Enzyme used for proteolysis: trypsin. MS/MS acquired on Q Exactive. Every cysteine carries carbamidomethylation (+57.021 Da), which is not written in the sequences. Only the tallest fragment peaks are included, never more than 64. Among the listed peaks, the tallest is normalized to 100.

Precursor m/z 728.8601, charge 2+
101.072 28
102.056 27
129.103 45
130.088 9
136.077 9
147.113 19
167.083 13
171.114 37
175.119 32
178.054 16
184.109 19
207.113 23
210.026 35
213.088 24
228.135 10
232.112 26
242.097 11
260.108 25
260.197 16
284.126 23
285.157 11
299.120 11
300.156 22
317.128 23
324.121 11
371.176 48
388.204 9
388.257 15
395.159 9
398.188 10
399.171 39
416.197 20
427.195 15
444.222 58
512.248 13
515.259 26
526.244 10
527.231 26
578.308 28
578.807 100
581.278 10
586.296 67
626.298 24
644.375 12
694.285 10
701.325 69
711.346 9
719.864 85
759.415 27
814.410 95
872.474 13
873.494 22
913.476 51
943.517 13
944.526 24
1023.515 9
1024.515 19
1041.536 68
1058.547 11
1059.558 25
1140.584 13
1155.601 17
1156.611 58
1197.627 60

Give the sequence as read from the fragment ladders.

The 2+ precursor at m/z 728.8601 corresponds to a neutral mass of 1455.706 Da.

y series (read from the C-terminus; start 19.018, water plus a proton):
y1 175.119: +156.101 = R
y? 444.222: +269.103 = an unresolved gap
y? 515.259: +71.037 = A
y? 586.296: +71.037 = A
y? 701.325: +115.029 = D
y? 814.410: +113.085 = L/I
y? 913.476: +99.066 = V
y? 1041.536: +128.060 = Q
y? 1197.627: +156.091 = possibly R, or G + V
Gap between the last y ion and the whole peptide (MH+): 259.09 = possibly C(+57.02) + V, or M + Q

For the b series, read from the N-terminus and start from a proton (1.007):
b2 260.108: +259.101 = possibly C(+57.02) + V, or M + Q
b3 317.128: +57.020 = G
b4 416.197: +99.069 = V

These steps get as far as [259.101]GVQVLDAA[269.103]R, leaving the gaps open. I and L are not distinguished.

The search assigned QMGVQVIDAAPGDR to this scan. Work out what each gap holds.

The gap of 259.101 is QM, calculated 259.099.
The gap of 269.103 is PGD, calculated 269.101.
The peptide's calculated mass is 1455.714 Da.

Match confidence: highly likely
Annotation: y8 814.410, precursor-H2O++ 719.864, y7 701.325, y10 1041.536, y6 586.296, y12 1197.627, y4 444.222, y9 913.476, b4-NH3 399.171, y1 175.119, a1 101.072, b5-NH3 527.231, y5 515.259, a2 232.112, b2 260.108, b6-NH3 626.298, b3 317.128, internal IDA 300.156, b4 416.197, y10-NH3 1024.515, y4-NH3 427.195, internal GVQ 285.157, b2-H2O 242.097, b3-H2O 299.120, b4-H2O 398.188, b5-H2O 526.244, internal VQ 228.135, a4 388.204